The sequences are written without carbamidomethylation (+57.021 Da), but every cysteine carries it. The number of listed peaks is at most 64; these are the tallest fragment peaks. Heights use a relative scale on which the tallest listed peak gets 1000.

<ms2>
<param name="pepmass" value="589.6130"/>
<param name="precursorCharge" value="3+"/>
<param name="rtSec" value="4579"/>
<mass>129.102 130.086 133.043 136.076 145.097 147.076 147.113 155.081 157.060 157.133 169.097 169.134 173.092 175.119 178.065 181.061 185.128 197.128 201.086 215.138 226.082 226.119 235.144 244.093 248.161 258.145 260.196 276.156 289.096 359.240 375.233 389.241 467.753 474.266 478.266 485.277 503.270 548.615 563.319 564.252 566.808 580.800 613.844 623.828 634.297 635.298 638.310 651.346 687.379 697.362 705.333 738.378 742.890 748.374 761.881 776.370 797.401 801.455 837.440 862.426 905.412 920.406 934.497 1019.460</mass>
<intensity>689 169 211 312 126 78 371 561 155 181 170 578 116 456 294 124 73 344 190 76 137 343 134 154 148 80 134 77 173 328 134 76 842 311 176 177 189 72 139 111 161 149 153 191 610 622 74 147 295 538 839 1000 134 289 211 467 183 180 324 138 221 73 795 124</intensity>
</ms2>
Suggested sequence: KFGCAAINEAACDLAR
Match probability: 0.99
Mods: only the fixed ones | Molecular formula: C73H119N23O24S2 | Monoisotopic mass: 1765.8240 Da | Intensity explained: 29% | Source protein: Hcy-binding domain-containing protein (NEMVEDRAFT_v1g236455, A7RLS1) | Protein positions: 87-102 | Neutral mass: 1765.817 Da
Interpreted peaks: 133.043 imm. C(cam) | 175.119 y1 | 289.096 int(GCA) | 359.240 y3 | 474.266 y4 | 564.252 b5 | 634.297 y5 | 635.298 b6 | 705.333 y6 | 748.374 b7 | 776.370 y7 | 862.426 b8 | 905.412 y8 | 1019.460 y9

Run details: Organism of origin: Nematostella vectensis. Digested with trypsin. The instrument was Q Exactive, and the fragmentation method was HCD.